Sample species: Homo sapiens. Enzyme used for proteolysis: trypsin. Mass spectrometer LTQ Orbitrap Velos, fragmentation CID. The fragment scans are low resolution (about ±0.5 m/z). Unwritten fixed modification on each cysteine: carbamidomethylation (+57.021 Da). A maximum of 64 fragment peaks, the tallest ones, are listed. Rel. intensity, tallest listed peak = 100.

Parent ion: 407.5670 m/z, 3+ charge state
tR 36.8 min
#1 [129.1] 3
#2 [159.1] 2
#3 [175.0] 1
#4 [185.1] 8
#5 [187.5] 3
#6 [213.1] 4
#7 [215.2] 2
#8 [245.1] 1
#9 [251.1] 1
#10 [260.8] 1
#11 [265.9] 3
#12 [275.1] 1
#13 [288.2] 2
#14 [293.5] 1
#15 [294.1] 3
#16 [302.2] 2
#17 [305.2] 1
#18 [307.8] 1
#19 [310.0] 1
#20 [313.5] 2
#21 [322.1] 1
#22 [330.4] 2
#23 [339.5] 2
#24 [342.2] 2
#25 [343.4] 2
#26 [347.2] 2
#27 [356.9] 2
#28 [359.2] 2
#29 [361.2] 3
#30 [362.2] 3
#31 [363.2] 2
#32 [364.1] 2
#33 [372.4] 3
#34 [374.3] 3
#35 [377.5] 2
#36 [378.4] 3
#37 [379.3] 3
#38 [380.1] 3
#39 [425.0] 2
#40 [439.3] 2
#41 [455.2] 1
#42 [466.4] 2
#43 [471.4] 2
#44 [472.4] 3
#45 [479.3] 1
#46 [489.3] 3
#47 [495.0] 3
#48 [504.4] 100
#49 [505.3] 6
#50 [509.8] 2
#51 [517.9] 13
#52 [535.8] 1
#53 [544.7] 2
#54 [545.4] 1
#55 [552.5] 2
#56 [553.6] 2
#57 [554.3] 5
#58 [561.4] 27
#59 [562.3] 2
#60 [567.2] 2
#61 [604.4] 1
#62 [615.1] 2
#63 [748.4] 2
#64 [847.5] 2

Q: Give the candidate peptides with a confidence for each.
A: VIEFTTVGIGGK (confidence 0.95)

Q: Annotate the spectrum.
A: {"y4": 374.3, "y6²⁺": 265.9, "y10²⁺": 504.4, "y11²⁺": 561.4, "b2": 213.1, "b4": 489.3, "y1-H2O": 129.1, "a2": 185.1}

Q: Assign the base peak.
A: That peak, m/z 504.4, is y10²⁺: the last 10 residues (EFTTVGIGGK), charge 2+.

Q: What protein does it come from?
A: Hydrocephalus-inducing protein homolog (HYDIN, Q4G0P3), residues 3983 to 3994.

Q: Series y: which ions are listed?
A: y4, y6, y10 and y11.

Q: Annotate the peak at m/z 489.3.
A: That peak, m/z 489.3, is b4: the first 4 residues (VIEF), charge 1+.